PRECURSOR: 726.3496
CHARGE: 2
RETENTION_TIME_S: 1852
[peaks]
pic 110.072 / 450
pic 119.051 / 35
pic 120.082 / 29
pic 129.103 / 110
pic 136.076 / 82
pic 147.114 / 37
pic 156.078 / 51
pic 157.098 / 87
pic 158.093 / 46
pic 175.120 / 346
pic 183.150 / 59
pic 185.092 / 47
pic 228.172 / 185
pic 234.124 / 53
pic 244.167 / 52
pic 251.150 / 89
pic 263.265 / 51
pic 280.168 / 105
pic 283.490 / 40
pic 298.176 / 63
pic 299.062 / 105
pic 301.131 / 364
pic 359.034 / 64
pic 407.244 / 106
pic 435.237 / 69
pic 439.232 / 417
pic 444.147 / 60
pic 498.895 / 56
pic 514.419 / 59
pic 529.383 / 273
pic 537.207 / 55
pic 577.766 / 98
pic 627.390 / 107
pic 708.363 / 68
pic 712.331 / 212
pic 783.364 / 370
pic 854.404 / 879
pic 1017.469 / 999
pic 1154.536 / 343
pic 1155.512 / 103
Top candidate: SPLHYAAASDTYR, 99%
PTMs: none
Molecular formula: C64H94N18O21
Theoretical neutral mass: 1450.6841 Da
Mass error: +0.4 ppm
Backbone bonds with an ion: 8 of 12
Source protein: Serine/threonine-protein phosphatase 6 regulatory ankyrin repeat subunit C (ANKRD52, Q8NB46)
Location: 491-503
Species: Homo sapiens
Order not shown by the fragments: S1-P2, A8-D10, T11-Y12
Marked peaks: 110.072 immonium H, 136.076 immonium Y, 157.098 a2, 158.093 y1-NH3, 175.120 y1, 185.092 b2, 251.150 int LH, 280.168 b3-H2O, 298.176 b3, 301.131 int HY, 407.244 a4, 435.237 b4, 439.232 y3, 577.766 y10++, 712.331 y6, 783.364 y7, 854.404 y8, 1017.469 y9, 1154.536 y10

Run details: Source organism: Homo sapiens. For these spectra the fragmentation method was HCD.